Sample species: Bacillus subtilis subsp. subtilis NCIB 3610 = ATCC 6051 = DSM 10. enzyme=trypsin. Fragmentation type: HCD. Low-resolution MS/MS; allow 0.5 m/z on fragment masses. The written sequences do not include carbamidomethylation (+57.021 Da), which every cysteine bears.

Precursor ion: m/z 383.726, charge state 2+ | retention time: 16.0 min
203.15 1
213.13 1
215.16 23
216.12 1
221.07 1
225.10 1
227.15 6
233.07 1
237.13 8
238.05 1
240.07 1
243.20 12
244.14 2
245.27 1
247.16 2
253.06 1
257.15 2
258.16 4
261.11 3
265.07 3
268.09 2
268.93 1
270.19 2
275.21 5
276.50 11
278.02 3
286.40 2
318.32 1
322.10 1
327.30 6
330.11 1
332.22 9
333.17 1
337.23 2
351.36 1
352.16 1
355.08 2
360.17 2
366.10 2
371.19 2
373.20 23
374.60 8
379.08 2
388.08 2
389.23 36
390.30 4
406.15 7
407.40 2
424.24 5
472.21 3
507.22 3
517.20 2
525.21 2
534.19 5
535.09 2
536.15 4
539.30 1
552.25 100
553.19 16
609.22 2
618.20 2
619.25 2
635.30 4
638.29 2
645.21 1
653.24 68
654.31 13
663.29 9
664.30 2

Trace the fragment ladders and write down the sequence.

The precursor, m/z 383.726 with charge state 2+, has neutral mass 765.437 Da.

Take water plus a proton (19.018) as the start and read the y series from the C-terminus:
y2 275.21: +256.19 = a mass that would fit K/Q + K/Q
y3 332.22: +57.01 = G
y4 389.23: +57.01 = G
y5 552.25: +163.02 = Y
y6 653.24: +100.99 = T
Remaining mass between the last y ion and MH+: 113.20 = L/I

The steps fix LTYGG[256.19 Da], where a mass stands for residues that they leave open. Any L could be I.

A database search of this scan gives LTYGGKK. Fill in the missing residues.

KK accounts for the 256.19 gap (calc. 256.190).
Its calculated mass is 765.438 Da, and the precursor gives 765.437.

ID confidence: confident
Ions assigned: 275.21 -> y(2) | 332.22 -> y(3) | 389.23 -> y(4) | 552.25 -> y(5) | 276.50 -> y(5)²⁺ | 653.24 -> y(6) | 327.30 -> y(6)²⁺ | 215.16 -> b(2) | 258.16 -> y(2)-NH3 | 371.19 -> y(4)-H2O | 635.30 -> y(6)-H2O | 360.17 -> b(3)-H2O | 374.60 -> precursor-H2O²⁺ | 390.30 -> y(4) M+1 | 553.19 -> y(5) M+1 | 654.31 -> y(6) M+1